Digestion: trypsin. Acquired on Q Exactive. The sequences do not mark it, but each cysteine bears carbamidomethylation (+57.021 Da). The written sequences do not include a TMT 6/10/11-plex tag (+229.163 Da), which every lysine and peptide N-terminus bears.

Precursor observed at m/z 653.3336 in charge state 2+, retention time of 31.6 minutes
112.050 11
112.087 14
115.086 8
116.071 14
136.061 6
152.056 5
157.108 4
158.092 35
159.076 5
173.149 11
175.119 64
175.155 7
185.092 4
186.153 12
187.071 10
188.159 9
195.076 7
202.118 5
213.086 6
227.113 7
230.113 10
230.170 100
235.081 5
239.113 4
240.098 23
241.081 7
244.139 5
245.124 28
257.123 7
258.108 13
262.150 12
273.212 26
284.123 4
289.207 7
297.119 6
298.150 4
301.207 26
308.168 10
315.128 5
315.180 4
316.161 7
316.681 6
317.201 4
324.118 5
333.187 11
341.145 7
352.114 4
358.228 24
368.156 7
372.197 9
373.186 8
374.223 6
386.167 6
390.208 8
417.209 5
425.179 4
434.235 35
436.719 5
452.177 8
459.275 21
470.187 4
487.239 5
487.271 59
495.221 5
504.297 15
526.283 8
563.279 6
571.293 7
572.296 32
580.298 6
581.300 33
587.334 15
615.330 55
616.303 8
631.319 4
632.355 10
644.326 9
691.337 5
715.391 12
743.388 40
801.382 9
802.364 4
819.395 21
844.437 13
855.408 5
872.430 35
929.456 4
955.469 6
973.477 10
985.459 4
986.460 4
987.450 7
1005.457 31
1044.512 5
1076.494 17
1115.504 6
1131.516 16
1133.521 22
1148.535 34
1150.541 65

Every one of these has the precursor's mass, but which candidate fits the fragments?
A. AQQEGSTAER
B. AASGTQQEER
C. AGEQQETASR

Candidate C, AGEQQETASR. Matched b and y fragment ions: 5 for A, 4 for B and 16 for C.

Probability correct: 0.99
Ion assignments: y1+ at 175.119 | y2+ at 262.150 | y3+ at 333.187 | y4+ at 434.235 | y5+ at 563.279 | y6+ at 691.337 | y7+ at 819.395 | y9+ at 1005.457 | b1+ at 301.207 | b2+ at 358.228 | b3+ at 487.271 | b4+ at 615.330 | b5+ at 743.388 | b6+ at 872.430 | b7+ at 973.477 | b8+ at 1044.512 | y1-H2O+ at 157.108 | y1-NH3+ at 158.092 | y2-H2O+ at 244.139 | y2-NH3+ at 245.124 | y3-H2O+ at 315.180 | y3-NH3+ at 316.161 | y4-NH3+ at 417.209 | y7-H2O+ at 801.382 | y7-NH3+ at 802.364 | y9-H2O+ at 987.450 | b6-NH3+ at 855.408 | b7-H2O+ at 955.469 | a1+ at 273.212 | a3+ at 459.275 | a4+ at 587.334 | a5+ at 715.391 | a6+ at 844.437 | parent-H2O++ at 644.326 | internal-AS at 159.076 | internal-GE at 187.071 | internal-EQ-CO at 230.113 | internal-EQ-H2O at 240.098 | internal-QQ at 257.123 | internal-EQ at 258.108 | internal-GEQ-H2O at 297.119 | internal-GEQ at 315.128 | internal-EQQ-H2O at 368.156 | internal-EQQ at 386.167 | Imm-R-NH3 at 112.087 | intact tag at 230.170